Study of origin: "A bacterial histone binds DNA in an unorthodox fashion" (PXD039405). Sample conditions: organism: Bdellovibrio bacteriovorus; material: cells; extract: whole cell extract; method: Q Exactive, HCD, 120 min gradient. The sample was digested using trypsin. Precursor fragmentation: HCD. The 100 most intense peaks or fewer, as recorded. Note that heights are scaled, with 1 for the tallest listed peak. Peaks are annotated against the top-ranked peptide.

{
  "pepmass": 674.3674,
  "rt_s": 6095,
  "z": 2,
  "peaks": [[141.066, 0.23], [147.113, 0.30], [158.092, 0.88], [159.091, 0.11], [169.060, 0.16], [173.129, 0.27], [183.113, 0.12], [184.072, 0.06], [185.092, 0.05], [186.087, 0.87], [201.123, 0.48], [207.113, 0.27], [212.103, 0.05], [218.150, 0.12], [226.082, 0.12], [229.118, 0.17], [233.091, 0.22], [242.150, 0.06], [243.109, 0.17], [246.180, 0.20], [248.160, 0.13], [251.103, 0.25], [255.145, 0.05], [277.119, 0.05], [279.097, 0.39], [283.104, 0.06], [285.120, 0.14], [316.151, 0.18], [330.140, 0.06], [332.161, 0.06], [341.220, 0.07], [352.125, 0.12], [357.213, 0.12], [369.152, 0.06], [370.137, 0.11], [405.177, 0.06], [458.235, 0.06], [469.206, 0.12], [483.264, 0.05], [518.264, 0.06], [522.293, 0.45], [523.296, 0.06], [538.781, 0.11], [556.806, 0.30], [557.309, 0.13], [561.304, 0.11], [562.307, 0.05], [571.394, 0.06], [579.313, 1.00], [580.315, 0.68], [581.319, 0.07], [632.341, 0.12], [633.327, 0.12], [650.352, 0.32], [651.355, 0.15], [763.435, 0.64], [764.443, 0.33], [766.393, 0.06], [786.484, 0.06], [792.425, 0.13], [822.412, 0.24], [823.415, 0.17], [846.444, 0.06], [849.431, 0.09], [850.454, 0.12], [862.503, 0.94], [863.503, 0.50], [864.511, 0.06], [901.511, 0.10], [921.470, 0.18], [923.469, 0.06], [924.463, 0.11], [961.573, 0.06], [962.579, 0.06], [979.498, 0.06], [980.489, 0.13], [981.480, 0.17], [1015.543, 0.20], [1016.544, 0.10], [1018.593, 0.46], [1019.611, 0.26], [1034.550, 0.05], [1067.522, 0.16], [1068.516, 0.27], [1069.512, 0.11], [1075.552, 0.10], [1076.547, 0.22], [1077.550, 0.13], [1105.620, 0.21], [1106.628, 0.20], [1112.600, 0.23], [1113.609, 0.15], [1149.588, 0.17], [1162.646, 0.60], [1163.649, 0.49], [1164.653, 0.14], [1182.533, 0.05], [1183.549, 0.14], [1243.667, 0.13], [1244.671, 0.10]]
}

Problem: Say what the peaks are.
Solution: y1 = 147.113, y2 = 246.180, y4 = 522.293, y5 = 650.352, y6 = 763.435, y7 = 862.503, y8 = 961.573, y9 = 1018.593, y10 = 1105.620, y11 = 1162.646, b2 = 186.087, b3 = 243.109, b4 = 330.140, y3-H2O = 357.213, y5-H2O = 632.341, y5-NH3 = 633.327, b2-NH3 = 169.060, b3-NH3 = 226.082, b5-H2O = 369.152, b5-NH3 = 370.137, b6-NH3 = 469.206, a2 = 158.092, internal EV-CO = 201.123, internal EV = 229.118, internal LQ = 242.150, internal FE = 277.119, internal VLQ = 341.220, internal QFE = 405.177, internal LQFE = 518.264, y4+i = 523.296, y5+i = 651.355, y6+i = 764.443, y7+i = 863.503, y7+2i = 864.511, y8+i = 962.579, y10+i = 1106.628, y11+i = 1163.649, y11+2i = 1164.653

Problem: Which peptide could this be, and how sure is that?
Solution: NAGSGVVLQFEVK (0.99)
Probably mixed in: YDSGTGWPSFTK/2 at m/z 673.31, with y2 = 248.160, b2 = 279.097, y5 = 579.313, y7 = 822.412, y9 = 980.489, y10 = 1067.522